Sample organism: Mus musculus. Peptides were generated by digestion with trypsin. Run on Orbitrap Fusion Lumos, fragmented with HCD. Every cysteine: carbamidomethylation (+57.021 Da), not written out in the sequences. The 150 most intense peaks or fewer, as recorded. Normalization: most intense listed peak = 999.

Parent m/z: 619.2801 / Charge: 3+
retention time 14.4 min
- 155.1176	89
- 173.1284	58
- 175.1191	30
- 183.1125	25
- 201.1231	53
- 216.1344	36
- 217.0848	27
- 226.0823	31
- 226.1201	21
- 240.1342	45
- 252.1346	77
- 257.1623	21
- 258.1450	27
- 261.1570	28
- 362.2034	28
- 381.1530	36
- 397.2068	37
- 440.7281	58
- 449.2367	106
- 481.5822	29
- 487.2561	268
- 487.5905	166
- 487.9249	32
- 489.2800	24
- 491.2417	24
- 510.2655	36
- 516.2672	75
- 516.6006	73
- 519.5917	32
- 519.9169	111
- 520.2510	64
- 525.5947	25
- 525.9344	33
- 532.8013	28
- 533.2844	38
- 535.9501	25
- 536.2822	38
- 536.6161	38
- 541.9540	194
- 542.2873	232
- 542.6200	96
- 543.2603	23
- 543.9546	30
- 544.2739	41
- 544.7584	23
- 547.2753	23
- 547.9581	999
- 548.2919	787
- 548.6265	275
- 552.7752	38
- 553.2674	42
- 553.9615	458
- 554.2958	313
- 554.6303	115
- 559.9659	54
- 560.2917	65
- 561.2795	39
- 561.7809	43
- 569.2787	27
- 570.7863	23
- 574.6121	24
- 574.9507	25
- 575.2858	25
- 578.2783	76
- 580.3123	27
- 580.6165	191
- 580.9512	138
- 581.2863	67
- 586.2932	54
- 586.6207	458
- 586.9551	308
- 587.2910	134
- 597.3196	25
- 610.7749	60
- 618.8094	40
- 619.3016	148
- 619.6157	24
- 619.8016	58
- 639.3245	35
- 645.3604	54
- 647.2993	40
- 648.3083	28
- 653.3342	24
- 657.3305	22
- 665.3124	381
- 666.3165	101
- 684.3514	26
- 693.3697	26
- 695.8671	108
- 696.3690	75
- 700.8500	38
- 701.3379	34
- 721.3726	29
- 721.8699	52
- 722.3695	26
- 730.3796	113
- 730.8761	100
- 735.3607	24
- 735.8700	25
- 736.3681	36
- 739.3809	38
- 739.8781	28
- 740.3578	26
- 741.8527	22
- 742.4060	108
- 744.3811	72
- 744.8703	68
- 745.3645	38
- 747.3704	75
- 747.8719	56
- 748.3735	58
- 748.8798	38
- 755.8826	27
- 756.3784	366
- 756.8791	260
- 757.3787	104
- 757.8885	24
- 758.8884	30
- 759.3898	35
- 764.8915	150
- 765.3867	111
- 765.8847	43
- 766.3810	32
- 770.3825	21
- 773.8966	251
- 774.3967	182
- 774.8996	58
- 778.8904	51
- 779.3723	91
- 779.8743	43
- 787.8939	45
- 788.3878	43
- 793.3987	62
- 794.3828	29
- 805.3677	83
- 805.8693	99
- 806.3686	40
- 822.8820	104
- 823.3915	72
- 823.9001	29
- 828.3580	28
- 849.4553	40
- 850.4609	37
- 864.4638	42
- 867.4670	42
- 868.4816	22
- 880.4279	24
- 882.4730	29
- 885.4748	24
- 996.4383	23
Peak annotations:
ion	m/z
parent-H3PO4(3+)	586.6207
y6	665.3124
parent-H3PO4(3+) isotope	586.9551
parent-H3PO4(3+) 2nd isotope	587.2910
y13-H3PO4(2+)	695.8671
y4	449.2367
y15-H3PO4(2+)	822.8820
y6 isotope	666.3165
y14-H3PO4(2+)	779.3723
y5	578.2783
y13-H3PO4(2+) isotope	696.3690
y7	793.3987
a2	173.1284
y8(2+)	440.7281
b2	201.1231
y11-H3PO4(2+) isotope	561.7809
y14-H3PO4(2+) isotope	779.8743
y6-H2O	647.2993
y11-H3PO4(2+)	561.2795
y7(2+)	397.2068
y12-H3PO4(2+)	639.3245
y3	362.2034
y14(2+)	828.3580
y6-H2O isotope	648.3083
y2-NH3	258.1450
b2-H2O	183.1125
y9(2+)	491.2417
y8	880.4279
b10-H3PO4(2+)	547.2753
y2-H2O	257.1623
Peptide matches:
* LSS(ph)LRAS(ph)TSKSESSQK (prob. 80%)
* LSS(ph)LRAST(ph)SKSESSQK (prob. 15%)
Species: Mus musculus
Observed mass: 1854.818 Da